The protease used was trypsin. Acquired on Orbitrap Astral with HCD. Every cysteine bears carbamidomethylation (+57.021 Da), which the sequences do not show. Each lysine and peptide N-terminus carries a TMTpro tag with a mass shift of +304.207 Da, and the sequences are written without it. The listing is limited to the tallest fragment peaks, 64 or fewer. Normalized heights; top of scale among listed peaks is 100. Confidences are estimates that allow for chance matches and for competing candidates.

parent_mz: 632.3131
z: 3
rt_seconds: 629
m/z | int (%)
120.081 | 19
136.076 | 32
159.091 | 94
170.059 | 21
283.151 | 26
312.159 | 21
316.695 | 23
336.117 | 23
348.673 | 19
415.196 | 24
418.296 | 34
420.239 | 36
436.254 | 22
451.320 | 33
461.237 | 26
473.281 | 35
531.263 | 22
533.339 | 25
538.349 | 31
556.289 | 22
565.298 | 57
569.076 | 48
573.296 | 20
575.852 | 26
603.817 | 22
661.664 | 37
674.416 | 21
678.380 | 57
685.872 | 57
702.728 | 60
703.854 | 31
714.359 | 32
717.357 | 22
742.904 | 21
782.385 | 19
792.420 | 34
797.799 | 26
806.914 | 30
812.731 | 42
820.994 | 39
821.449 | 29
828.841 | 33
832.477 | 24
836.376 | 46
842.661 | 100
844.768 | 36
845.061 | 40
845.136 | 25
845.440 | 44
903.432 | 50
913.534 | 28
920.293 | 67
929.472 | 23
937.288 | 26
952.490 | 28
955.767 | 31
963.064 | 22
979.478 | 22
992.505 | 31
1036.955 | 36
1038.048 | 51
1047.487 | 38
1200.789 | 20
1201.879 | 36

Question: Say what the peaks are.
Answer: imm(W) (159.091); b1 (436.254); y4 (473.281); b2 (565.298); b3 (678.380); y6 (717.357); b4 (792.420); y7 (903.432); b6 (992.505)

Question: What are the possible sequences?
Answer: MELNEAWEDLQGR (very high, 99%)

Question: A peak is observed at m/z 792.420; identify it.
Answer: m/z 792.420 is b4: the first 4 residues (MELN), charge 1+.

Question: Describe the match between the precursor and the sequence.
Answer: From the calculated m/z, 632.3145, an error of -2.2 ppm follows.